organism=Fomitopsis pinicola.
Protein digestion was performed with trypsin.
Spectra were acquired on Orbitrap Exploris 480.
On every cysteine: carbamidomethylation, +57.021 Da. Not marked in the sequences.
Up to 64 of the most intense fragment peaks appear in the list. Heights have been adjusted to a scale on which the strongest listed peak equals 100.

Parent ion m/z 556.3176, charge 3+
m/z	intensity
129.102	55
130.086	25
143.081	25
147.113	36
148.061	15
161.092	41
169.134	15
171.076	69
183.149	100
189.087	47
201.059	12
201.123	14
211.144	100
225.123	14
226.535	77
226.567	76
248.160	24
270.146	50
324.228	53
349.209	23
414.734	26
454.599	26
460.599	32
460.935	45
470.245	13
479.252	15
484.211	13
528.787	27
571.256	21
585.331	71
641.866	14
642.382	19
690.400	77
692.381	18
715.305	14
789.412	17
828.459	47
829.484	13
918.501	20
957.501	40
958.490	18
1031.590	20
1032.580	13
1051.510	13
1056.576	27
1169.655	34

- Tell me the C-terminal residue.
  Lysine, symbol K.

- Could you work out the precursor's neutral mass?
  The neutral mass is 1665.931 Da, from (m/z − 1.00728) × 3.

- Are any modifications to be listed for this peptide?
  No.

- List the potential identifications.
  STVPILVEHGTAITTK [0.99]

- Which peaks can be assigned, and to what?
  129.102: y(1)-H2O+
130.086: y(1)-NH3+
147.113: y(1)+
161.092: a(2)+
171.076: b(2)-H2O+
183.149: int(PI-CO)
189.087: b(2)+
201.123: int(TV)
211.144: int(PI)
248.160: y(2)+
270.146: b(3)-H2O+
324.228: int(PIL)
349.209: y(3)+
414.734: y(8)++
460.599: y(13)+++
460.935: y(13)+++ isotope
470.245: y(9)-H2O++
479.252: y(9)++
528.787: y(10)++
585.331: y(11)++
641.866: y(12)++
690.400: y(13)++
828.459: y(8)+
957.501: y(9)+
1056.576: y(10)+
1169.655: y(11)+